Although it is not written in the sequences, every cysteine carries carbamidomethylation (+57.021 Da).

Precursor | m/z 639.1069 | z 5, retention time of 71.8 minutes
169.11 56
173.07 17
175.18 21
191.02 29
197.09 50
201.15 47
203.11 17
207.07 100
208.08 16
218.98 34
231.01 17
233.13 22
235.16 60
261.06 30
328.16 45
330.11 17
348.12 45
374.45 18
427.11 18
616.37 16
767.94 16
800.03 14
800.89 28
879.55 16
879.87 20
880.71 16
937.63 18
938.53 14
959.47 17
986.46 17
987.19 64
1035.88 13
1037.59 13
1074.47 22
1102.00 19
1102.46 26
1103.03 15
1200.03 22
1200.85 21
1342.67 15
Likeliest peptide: SFISMEVPVMVVN[Deamidated]GKDDMHDVEDELAKR, probability 0.80
Neutral mass: 3190.498 Da
Peak annotations: a2 at 207.07, b2 at 235.16, b3 at 348.12, y21²⁺ at 1200.03, y9 at 1074.47, y1 at 175.18, y15²⁺ at 879.87, y19²⁺ at 1102.00, y3 at 374.45, y17²⁺ at 986.46, y8 at 959.47, b3-H2O at 330.11, y5 at 616.37, y20³⁺ at 767.94, y11 at 1342.67, y27³⁺ or y18²⁺ at 1035.88

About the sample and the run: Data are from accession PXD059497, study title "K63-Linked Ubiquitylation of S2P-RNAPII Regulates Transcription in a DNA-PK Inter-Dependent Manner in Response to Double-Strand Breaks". The biological material was derived from Homo sapiens. Recorded for this sample: strain: U2OS; material: cell lysate immunoprecipitate; treatment: neocarzinostatin; time: 2 h; antibody: control IgG; extract: immunoprecipitation, on-bead digestion. The sample was digested using trypsin. Acquisition details: instrument Orbitrap Fusion Lumos, fragmentation HCD. MS2 resolution: low (0.5 m/z tolerance).